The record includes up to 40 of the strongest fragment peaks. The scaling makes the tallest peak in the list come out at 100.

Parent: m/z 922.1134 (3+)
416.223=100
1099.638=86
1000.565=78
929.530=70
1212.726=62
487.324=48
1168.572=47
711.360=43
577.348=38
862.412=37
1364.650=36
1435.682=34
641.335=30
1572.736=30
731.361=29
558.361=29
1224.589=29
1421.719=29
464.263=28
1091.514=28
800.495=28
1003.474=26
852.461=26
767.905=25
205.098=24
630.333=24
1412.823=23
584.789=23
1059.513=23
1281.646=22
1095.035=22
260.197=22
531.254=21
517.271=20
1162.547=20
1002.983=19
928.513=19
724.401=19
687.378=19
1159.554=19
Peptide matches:
#1 FGIEEALMTTVHATTATQMTVDGPSR: near certain, 99%
Monoisotopic mass: 2763.3208 Da; Precursor error: -0.9 ppm; Backbone bonds with an ion: 14 of 25; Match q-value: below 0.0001
Peak identities: {"205.10": "b2+", "416.22": "y4+", "531.25": "y5+", "731.36": "y7+", "862.41": "y8+", "1002.98": "y19++", "1059.51": "y20++", "1091.51": "y10+", "1095.04": "y21++", "1159.55": "y22++", "1162.55": "y11+", "1364.65": "y13+", "1435.68": "y14+", "1572.74": "y15+"}

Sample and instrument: This sample is of Maribacter sp. MAR_2009_72 origin. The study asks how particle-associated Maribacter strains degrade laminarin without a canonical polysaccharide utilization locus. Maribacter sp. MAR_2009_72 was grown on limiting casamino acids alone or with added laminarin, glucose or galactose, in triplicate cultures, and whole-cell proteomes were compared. Sample conditions: strain: MAR_2009_72 (DSM 29384); material: cells; medium: HaHa_100V with 0.3 g/L casamino acids; treatment: galactose; dose: 2 g/L; time: harvest at OD600 0.25. Protease used: trypsin. Data were collected with HCD fragmentation on Q Exactive HF.